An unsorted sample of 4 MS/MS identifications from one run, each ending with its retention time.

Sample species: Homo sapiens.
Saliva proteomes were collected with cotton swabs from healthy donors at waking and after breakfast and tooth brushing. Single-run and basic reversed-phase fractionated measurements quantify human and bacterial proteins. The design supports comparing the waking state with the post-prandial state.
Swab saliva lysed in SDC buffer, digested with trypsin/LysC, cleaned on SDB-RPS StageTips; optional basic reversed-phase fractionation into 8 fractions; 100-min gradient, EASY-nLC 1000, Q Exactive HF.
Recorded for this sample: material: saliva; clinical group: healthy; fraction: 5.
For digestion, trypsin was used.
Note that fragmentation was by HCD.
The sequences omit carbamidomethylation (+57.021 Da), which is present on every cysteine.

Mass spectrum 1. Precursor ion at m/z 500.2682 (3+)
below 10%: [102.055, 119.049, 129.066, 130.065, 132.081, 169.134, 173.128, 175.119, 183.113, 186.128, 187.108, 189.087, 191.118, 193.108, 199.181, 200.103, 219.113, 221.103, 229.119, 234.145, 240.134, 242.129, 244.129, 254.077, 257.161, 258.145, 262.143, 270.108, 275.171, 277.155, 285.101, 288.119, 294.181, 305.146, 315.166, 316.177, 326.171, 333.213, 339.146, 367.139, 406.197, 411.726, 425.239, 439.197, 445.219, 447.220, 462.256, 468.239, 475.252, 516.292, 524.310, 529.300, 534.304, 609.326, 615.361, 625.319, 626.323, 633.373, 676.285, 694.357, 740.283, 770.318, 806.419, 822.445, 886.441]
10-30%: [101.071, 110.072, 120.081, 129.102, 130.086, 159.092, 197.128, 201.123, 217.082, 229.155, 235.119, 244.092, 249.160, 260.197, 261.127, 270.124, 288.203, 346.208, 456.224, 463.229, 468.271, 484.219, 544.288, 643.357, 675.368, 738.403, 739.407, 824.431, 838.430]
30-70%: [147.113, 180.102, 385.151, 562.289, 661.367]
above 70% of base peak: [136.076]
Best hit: HPVEVVYLSEAQK
ID confidence: 99%
Fragment assignments: 136.076 = immonium Y, 661.367 = b6, 147.113 = y1, 129.102 = y1-H2O, 675.368 = y6, 110.072 = immonium H, 838.430 = y7, 235.119 = b2, 130.086 = y1-NH3, 463.229 = b4, 346.208 = y3, 824.431 = b7, 643.357 = b6-H2O, 101.071 = immonium Q, 544.288 = b5-H2O, 258.145 = y2-NH3, 316.177 = b3-H2O, 425.239 = internal PVEV, 275.171 = y2, 475.252 = y4, 326.171 = internal PVE, 102.055 = immonium E, 633.373 = a6, 288.119 = internal SEA, 445.219 = b4-H2O, 257.161 = y2-H2O, 806.419 = b7-H2O, 524.310 = internal PVEVV, 270.108 = internal SEA-H2O
Elution time: 63.2 minutes

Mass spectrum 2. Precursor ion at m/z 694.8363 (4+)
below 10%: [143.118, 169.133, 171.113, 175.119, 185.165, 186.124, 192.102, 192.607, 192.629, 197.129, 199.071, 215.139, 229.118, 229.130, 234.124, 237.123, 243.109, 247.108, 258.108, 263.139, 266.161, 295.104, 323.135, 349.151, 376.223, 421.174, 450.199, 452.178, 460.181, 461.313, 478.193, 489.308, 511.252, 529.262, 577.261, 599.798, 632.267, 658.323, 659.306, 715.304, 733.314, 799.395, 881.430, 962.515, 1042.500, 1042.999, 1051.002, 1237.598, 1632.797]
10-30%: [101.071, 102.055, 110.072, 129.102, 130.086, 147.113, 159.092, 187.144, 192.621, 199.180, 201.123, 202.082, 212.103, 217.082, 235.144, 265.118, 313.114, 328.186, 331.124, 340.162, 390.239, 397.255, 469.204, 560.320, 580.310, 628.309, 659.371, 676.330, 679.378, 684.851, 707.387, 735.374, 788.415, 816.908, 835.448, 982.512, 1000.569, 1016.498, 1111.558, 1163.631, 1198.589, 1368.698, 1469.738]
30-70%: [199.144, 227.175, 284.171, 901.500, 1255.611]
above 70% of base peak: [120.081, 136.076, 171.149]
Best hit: VVESNFPNQEYTLGSEFQFYLHK
ID confidence: 99%
Fragment assignments: 171.149 = a2, 120.081 = immonium F, 136.076 = immonium Y, 1255.611 = y10, 199.144 = b2, 284.171 = y2, 187.144 = internal TL-CO, 212.103 = internal PN, 707.387 = y5, 628.309 = y10++, 676.330 = b6, 147.113 = y1, 102.055 = immonium E, 313.114 = internal ESN-H2O, 982.512 = y7, 835.448 = y6, 684.851 = y11++, 469.204 = internal PNQE, 340.162 = internal PNQ, 397.255 = y3, 331.124 = internal ESN, 110.072 = immonium H, 1368.698 = y11, 735.374 = y12++, 101.071 = immonium Q, 1198.589 = y9, 560.320 = y4, 202.082 = internal SN, 816.908 = y13++, 265.118 = internal YT, 129.102 = y1-H2O, 201.123 = internal VE-CO, 1111.558 = y8, 1469.738 = y12, 130.086 = y1-NH3, 217.082 = internal ES, 328.186 = b3, 237.123 = internal YT-CO, 199.071 = internal ES-H2O, 215.139 = internal TL, 266.161 = y2-H2O, 229.118 = internal VE, 478.193 = internal ESNF, 1051.002 = y17++, 1042.999 = y17-NH3++ isotope, 349.151 = internal SNF, 247.108 = internal YT-H2O, 1237.598 = y10-H2O, 1632.797 = y13, 143.118 = internal LG-CO, 881.430 = y14++, 529.262 = b5, 659.306 = b6-NH3, 1042.500 = y17-NH3++, 511.252 = b5-H2O, 197.129 = internal TL-H2O, 171.113 = internal LG, 243.109 = internal NQ, 258.108 = internal QE, 421.174 = internal QEY, 733.314 = internal PNQEYT, 658.323 = b6-H2O, 632.267 = internal PNQEY, 599.798 = y9++
Elution time: 96.3 minutes

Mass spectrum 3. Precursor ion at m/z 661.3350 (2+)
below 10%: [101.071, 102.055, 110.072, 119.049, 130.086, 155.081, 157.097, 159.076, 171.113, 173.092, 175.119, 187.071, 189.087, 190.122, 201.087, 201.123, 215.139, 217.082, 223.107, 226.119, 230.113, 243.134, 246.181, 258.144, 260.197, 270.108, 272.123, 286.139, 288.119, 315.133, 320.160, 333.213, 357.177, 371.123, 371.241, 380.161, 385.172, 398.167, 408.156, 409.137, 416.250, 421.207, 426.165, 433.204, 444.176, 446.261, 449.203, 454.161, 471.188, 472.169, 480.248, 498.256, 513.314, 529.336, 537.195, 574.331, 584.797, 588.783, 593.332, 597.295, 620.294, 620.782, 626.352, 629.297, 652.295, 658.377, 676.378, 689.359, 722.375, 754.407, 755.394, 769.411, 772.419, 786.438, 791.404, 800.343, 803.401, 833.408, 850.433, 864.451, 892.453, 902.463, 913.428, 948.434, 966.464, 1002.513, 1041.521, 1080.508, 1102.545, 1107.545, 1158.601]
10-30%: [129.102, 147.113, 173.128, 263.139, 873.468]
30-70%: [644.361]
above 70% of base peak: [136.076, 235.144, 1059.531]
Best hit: YVGETQPTGQ(+0.98)IK
ID confidence: 99%
Fragment assignments: 235.144 = a2, 136.076 = immonium Y, 1059.531 = y10, 644.361 = y6, 263.139 = b2, 873.468 = y8, 147.113 = y1, 129.102 = y1-H2O, 130.086 = y1-NH3, 320.160 = b3, 755.394 = y7-NH3, 385.172 = internal PTGQ(+0.98), 187.071 = internal GE, 260.197 = y2, 230.113 = internal TQ, 1041.521 = y10-H2O, 101.071 = immonium Q, 288.119 = internal GET, 215.139 = internal Q(+0.98)I-CO, 446.261 = y4, 1158.601 = y11, 102.055 = immonium E, 1002.513 = y9, 243.134 = internal Q(+0.98)I, 498.256 = internal PTGQ(+0.98)I, 772.419 = y7, 159.076 = internal TG, 754.407 = y7-H2O, 270.108 = internal GET-H2O, 421.207 = a4, 449.203 = b4, 626.352 = y6-H2O, 286.139 = internal VGE, 226.119 = internal QP, 157.097 = internal VG
Elution time: 43.2 minutes

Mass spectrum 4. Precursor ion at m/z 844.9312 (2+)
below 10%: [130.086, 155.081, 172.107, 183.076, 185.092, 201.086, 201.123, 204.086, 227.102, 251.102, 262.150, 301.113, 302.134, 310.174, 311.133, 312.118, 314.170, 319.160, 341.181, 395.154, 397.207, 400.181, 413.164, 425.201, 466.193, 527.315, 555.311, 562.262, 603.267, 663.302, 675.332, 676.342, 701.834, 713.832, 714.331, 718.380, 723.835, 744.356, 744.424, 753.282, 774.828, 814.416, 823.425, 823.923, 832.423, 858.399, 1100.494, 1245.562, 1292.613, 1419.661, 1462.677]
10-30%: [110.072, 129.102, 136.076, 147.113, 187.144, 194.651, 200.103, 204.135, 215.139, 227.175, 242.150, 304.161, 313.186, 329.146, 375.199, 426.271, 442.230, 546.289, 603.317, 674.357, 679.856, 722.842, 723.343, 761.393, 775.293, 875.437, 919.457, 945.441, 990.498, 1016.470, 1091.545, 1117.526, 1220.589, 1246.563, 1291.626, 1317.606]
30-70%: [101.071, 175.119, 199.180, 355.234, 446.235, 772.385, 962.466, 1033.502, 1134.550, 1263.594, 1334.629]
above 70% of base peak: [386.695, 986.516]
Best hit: LLQAETASNSAR(+0.98)AAER
ID confidence: 99%
Fragment assignments: 1134.550 = y11, 962.466 = y9, 101.071 = immonium Q, 199.180 = a2, 1033.502 = y10, 355.234 = b3, 1334.629 = y13, 446.235 = y4, 1263.594 = y12, 175.119 = y1, 227.175 = b2, 875.437 = y8, 242.150 = internal LQ, 1117.526 = y11-NH3, 200.103 = internal QA, 761.393 = y7, 723.343 = y14-H2O++ isotope, 375.199 = y3, 426.271 = b4, 329.146 = internal QAE, 722.842 = y14-H2O++, 945.441 = y9-NH3, 304.161 = y2, 1317.606 = y13-NH3, 1246.563 = y12-NH3, 1016.470 = y10-NH3, 313.186 = internal LQA, 674.357 = y6, 603.317 = y5, 442.230 = internal LQAE, 201.086 = internal AE, 858.399 = y8-NH3, 172.107 = internal QA-CO, 555.311 = b5, 527.315 = a5, 302.134 = internal AET, 1462.677 = y14, 311.133 = internal QAE-H2O, 744.356 = y7-NH3, 183.076 = internal AE-H2O
Elution time: 45.5 minutes